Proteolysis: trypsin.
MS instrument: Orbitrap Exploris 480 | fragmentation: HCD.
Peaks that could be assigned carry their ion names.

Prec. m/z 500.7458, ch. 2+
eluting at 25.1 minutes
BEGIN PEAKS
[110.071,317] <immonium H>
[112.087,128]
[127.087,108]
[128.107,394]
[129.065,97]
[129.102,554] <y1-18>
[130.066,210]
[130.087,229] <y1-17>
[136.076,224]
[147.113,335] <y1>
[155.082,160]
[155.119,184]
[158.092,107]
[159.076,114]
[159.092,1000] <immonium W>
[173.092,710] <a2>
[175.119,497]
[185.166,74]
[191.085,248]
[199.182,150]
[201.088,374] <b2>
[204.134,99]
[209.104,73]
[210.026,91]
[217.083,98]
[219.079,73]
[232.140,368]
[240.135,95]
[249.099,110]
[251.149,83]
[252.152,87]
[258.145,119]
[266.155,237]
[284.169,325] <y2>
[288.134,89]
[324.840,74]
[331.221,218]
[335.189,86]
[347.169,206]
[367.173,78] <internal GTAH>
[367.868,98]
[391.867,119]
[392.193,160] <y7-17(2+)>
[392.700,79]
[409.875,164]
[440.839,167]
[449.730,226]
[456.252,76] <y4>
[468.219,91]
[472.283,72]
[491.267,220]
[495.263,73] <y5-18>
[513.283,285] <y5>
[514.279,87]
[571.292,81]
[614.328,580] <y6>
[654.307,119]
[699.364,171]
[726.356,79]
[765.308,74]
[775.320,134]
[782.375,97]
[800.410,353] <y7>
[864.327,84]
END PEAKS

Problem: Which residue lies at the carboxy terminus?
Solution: That is lysine (K).

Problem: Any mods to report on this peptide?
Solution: The answer is no.

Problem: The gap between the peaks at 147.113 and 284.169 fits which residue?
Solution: The spacing comes out at 137.056. That corresponds to histidine (H), residue mass 137.059.

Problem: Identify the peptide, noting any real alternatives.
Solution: AEWTGTAHK 0.99

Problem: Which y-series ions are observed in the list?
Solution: y1, y2, y4, y5, y6 and y7.